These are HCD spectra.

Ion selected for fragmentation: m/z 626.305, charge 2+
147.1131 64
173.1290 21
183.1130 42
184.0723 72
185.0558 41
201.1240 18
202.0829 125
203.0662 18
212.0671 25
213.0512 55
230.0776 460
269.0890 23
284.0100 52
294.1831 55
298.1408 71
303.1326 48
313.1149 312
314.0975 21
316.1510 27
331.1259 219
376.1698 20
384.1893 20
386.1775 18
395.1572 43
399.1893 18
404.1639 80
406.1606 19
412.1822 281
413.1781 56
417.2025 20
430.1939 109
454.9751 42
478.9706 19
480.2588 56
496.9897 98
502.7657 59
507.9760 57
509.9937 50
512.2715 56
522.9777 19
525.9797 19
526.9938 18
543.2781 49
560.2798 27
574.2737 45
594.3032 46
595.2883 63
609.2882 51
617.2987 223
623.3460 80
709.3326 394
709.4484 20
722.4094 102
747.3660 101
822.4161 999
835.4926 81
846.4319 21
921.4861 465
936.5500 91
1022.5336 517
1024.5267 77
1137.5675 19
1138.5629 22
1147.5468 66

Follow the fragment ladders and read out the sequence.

Neutral precursor mass: 1250.595 Da, from m/z 626.305 at charge 2+.

We read the y series from the C-terminus, starting from water plus a proton (19.018):
y1 147.1131: +128.0953 = K
y2 294.1831: +147.0700 = F
y3 480.2588: +186.0757 = W
y4 595.2883: +115.0295 = D
y5 709.3326: +114.0443 = N
y6 822.4161: +113.0835 = L/I
y7 921.4861: +99.0700 = V
y8 1022.5336: +101.0475 = T
y9 1137.5675: +115.0339 = D
MH+ exceeds the last y ion by 114.04, corresponding to N

Reading the b ions from the N-terminus, with a proton (1.007) as the start:
b2 230.0776: +229.0703 = a gap that may be D + N (this step gives no order)
b3 331.1259: +101.0483 = T
b4 430.1939: +99.0680 = V
b5 543.2781: +113.0842 = L/I

The peptide NDTVINDWFK is the match, with a theoretical mass of 1250.593 Da. Note that the steps do not separate L from I.

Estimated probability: 0.99
Fragment matches: y6 at 822.42; y8 at 1022.53; y7 at 921.49; b2 at 230.08; y5 at 709.33; b3-H2O at 313.11; b4-H2O at 412.18; precursor-H2O++ at 617.30; b3 at 331.13; a2 at 202.08; b4 at 430.19; int. DTV-H2O at 298.14; y1 at 147.11; y4 at 595.29; y8-H2O++ at 502.77; y3 at 480.26; y2 at 294.18; b2-NH3 at 213.05; b5 at 543.28; a3 at 303.13; int. TV-H2O at 183.11; y9-H2O++ at 560.28; int. DTV at 316.15; b2-H2O at 212.07; y9 13C at 1138.56; b3-NH3 at 314.10; int. TV-CO at 173.13; y9 at 1137.57; int. TV at 201.12